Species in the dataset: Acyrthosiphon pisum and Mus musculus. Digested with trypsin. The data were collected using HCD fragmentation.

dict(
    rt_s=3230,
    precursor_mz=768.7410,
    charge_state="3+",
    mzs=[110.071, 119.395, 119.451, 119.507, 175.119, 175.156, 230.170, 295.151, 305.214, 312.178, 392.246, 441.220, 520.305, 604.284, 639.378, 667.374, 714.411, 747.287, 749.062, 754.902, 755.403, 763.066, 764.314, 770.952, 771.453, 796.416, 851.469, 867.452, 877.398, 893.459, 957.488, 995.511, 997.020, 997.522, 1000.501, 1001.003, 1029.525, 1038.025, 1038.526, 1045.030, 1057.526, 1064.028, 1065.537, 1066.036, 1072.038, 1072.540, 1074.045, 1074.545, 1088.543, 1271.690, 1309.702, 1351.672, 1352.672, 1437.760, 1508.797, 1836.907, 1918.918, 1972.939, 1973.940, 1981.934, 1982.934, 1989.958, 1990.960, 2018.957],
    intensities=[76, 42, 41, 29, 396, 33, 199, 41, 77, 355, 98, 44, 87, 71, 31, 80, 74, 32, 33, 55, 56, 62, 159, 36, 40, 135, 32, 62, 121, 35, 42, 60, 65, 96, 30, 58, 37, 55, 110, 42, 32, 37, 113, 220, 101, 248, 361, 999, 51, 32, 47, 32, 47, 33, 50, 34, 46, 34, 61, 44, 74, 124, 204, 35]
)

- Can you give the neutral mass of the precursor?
  Take the m/z, subtract 1.00728, multiply what remains by 3, and you get 2303.201 Da.

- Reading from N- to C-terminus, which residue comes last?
  Arginine (R).

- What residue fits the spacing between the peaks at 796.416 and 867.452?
  Observed difference: 71.036. Matching residue: alanine (A). Residue mass: 71.037.

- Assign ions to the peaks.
  175.119 is y1, 312.178 is y2, 441.220 is y3, 604.284 is y4, 764.314 is y5, 877.398 is y6, 1309.702 is y7, 1437.760 is y8, 1508.797 is y9, 754.902 is y9 2+, 392.246 is b1, 520.305 is b2, 667.374 is b3, 796.416 is b4, 867.452 is b5, 995.511 is b6, 714.411 is b7 2+, 770.952 is b8 2+, 997.020 is b11 2+, 295.151 is y2-NH3, 747.287 is y5-NH3, 639.378 is a3, 763.066 is parent-NH3 3+, 110.071 is imm H, 305.214 is intact tag, 755.403 is y9 2+ isotope, 771.453 is b8 2+ isotope, 997.522 is b11 2+ isotope

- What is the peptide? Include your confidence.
  - [TMTpro]-SQFEAQK[TMTpro]IC[Carbamidomethyl]YEHR	high, 99%

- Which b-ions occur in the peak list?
  b1, b2, b3, b4, b5, b6, b7, b8 and b11.

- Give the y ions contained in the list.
  y1, y2, y3, y4, y5, y6, y7, y8 and y9.

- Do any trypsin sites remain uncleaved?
  1, after K7.